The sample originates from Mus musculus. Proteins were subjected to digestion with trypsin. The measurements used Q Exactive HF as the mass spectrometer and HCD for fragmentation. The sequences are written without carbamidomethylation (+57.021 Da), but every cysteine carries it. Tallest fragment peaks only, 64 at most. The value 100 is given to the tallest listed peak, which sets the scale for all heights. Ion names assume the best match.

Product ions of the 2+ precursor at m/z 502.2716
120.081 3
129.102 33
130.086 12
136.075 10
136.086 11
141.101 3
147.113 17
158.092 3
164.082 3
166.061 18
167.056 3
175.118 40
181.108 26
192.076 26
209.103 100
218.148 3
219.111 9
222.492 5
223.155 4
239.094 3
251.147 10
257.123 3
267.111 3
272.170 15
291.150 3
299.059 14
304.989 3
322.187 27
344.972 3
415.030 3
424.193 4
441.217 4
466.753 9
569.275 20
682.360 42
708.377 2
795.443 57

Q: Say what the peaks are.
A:
- 158.092: y1-NH3
- 175.118: y1
- 181.108: a2
- 209.103: b2
- 223.155: int HL-CO
- 251.147: int HL
- 322.187: b3
- 424.193: y3-NH3
- 441.217: y3
- 466.753: y7 2+
- 569.275: y4
- 682.360: y5
- 795.443: y6

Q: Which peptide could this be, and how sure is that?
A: AHLIQHER (99%)